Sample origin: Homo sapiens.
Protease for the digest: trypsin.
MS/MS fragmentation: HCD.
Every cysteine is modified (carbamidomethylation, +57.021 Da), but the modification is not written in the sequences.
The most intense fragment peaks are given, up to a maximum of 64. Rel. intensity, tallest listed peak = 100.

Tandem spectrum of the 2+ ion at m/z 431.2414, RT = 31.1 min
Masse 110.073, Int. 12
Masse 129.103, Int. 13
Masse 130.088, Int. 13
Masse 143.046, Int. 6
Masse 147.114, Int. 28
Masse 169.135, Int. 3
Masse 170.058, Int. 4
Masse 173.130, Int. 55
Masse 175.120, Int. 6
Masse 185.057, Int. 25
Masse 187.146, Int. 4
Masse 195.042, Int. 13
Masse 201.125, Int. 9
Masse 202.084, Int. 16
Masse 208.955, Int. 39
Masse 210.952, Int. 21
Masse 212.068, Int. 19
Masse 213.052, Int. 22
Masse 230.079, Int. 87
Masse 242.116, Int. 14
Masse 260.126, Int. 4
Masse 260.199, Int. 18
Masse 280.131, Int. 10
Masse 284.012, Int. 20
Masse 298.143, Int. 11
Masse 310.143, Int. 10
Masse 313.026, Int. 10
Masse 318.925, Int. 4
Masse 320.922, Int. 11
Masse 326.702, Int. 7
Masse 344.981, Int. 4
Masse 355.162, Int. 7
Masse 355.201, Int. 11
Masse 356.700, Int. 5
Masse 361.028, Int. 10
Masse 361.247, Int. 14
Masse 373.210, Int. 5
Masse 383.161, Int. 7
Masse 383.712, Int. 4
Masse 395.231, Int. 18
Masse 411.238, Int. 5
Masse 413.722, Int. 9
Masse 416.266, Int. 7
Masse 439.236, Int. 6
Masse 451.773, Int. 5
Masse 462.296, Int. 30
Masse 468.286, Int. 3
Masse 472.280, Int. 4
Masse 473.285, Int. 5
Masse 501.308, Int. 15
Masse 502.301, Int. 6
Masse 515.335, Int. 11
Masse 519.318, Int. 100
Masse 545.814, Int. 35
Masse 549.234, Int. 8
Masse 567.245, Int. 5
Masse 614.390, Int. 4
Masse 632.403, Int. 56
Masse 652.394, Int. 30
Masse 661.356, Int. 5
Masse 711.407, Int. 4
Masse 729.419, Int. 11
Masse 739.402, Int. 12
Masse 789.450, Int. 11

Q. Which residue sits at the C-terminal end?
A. It is lysine (K).

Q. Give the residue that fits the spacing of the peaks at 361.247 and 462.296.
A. The two peaks differ by 101.049; this matches threonine (T), residue mass 101.048.

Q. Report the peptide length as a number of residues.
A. Number of residues: 8.

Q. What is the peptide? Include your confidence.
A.
  DNLGTTIK - secure, 99%

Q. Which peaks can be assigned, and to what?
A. 129.103 -> y1-H2O | 130.088 -> y1-NH3 | 147.114 -> y1 | 202.084 -> a2 | 212.068 -> b2-H2O | 213.052 -> b2-NH3 | 230.079 -> b2 | 242.116 -> internal-GTT-H2O | 260.126 -> internal-GTT | 260.199 -> y2 | 361.247 -> y3 | 373.210 -> internal-LGTT | 383.161 -> b4-NH3 | 462.296 -> y4 | 501.308 -> y5-H2O | 519.318 -> y5 | 614.390 -> y6-H2O | 632.403 -> y6 | 729.419 -> y7-NH3

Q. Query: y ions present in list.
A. y1, y2, y3, y4, y5 and y6.

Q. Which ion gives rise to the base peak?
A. You are looking at y5 at m/z 519.318, which corresponds to the last 5 residues (GTTIK), charge 1+.